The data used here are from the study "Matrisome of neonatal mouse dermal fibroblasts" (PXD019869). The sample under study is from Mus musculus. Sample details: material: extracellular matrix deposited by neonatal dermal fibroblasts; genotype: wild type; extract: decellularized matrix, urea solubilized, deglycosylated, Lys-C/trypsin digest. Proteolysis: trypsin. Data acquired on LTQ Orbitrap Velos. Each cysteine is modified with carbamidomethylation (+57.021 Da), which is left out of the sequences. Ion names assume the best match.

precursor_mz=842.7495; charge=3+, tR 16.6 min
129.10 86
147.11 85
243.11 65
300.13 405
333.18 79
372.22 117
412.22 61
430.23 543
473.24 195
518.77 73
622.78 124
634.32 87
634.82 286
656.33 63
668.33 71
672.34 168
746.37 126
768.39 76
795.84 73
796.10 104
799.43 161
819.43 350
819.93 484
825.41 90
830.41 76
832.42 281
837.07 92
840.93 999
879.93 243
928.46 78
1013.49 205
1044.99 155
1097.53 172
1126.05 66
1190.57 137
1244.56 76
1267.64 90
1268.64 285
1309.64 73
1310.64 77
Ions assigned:
m/z 879.93: b19++
m/z 1013.49: b22++
m/z 1097.53: b24++
m/z 1190.57: b26++
m/z 746.37: b16++
m/z 837.07: parent-NH3+++
m/z 825.41: y9
m/z 129.10: y1-H2O
m/z 147.11: y1
m/z 333.18: y3
m/z 928.46: b20++
m/z 768.39: y8
m/z 518.77: b11++
m/z 668.33: b14++
m/z 1126.05: b25++
Shortlist:
- GPRGETGPAGRP[Oxidation]GEVGPP[Oxidation]GPP[Oxidation]GPAGEK	very low